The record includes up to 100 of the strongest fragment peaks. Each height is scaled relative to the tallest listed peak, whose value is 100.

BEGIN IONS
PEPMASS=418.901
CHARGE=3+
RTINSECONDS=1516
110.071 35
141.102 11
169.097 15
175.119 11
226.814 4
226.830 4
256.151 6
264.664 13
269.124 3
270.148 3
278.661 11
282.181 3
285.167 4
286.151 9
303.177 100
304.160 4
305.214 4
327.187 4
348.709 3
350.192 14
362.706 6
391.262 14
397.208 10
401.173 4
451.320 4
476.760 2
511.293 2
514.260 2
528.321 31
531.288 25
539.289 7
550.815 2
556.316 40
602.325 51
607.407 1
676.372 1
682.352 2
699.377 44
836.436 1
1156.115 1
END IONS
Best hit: [+304.2071]-NHPAIDQR
Assignment confidence: 99%
Modifications: a TMTpro tag on the N-terminus | Intensity explained: 91% | Order taken from the database: I5-D6
Explained peaks:
| m/z | ion |
|---|---|
| 110.071 | imm(H) |
| 141.102 | internal-PA-CO |
| 169.097 | internal-PA |
| 175.119 | y1+ |
| 270.148 | b2-NH3++ |
| 278.661 | b2++ |
| 282.181 | internal-PAI |
| 285.167 | y2-H2O+ |
| 286.151 | y2-NH3+ |
| 303.177 | y2+ |
| 305.214 | tag ion |
| 327.187 | b3++ |
| 350.192 | y6++ |
| 362.706 | b4++ |
| 391.262 | a1+ |
| 397.208 | internal-PAID |
| 401.173 | y3-NH3+ |
| 476.760 | b6++ |
| 514.260 | y4-NH3+ |
| 528.321 | a2+ |
| 531.288 | y4+ |
| 539.289 | b2-NH3+ |
| 556.316 | b2+ |
| 602.325 | y5+ |
| 682.352 | y6-NH3+ |
| 699.377 | y6+ |
| 836.436 | y7+ |

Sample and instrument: The enzyme used for digestion was trypsin. Instrument for these spectra: Orbitrap Fusion Lumos.